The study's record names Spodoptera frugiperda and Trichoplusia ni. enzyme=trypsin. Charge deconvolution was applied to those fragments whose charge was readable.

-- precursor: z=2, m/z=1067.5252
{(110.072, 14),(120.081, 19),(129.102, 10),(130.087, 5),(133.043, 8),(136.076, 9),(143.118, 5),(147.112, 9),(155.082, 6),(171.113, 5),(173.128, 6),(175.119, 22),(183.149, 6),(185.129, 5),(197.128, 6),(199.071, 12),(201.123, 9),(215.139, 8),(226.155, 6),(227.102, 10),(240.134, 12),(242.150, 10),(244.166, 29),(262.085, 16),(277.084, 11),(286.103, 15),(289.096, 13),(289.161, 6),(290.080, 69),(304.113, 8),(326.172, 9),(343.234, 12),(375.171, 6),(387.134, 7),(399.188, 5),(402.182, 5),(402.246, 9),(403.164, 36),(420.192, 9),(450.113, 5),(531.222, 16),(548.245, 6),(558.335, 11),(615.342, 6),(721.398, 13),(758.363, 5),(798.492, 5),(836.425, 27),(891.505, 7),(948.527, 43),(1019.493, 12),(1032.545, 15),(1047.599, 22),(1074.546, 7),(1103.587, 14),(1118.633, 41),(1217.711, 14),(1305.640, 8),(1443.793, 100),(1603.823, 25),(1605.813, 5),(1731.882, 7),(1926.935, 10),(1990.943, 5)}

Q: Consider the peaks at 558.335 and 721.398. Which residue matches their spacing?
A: Observed 163.063, residue mass 163.063, matched to tyrosine (Y).

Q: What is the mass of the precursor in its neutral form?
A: By the relation M = (m/z − 1.00728) × 2, M is 2133.036 Da.

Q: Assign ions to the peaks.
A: y1 at 175.119 | y2 at 289.161 | y3 at 402.246 | y5 at 558.335 | y6 at 721.398 | y8 at 891.505 | y9 at 948.527 | y10 at 1047.599 | y11 at 1118.633 | y14 at 1443.793 | y15 at 1603.823 | y16 at 1731.882 | b2 at 290.080 | b3 at 403.164 | b4 at 531.222 | a1 at 133.043 | a2 at 262.085 | a3 at 375.171 | internal VA-CO at 143.118 | internal VA at 171.113 | internal PE at 227.102 | internal IQ at 242.150 | internal QC[Carbamidomethyl] at 289.096 | internal PEV at 326.172 | internal C[Carbamidomethyl]PE at 387.134 | internal IQC[Carbamidomethyl] at 402.182 | Y immonium at 136.076

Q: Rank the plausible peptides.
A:
1) C[Carbamidomethyl]EIQC[Carbamidomethyl]PEVAVGGIYGVLNR (prob. 99%)

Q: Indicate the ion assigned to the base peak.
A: That peak, m/z 1443.793, is y14: the last 14 residues (PEVAVGGIYGVLNR), charge 1+.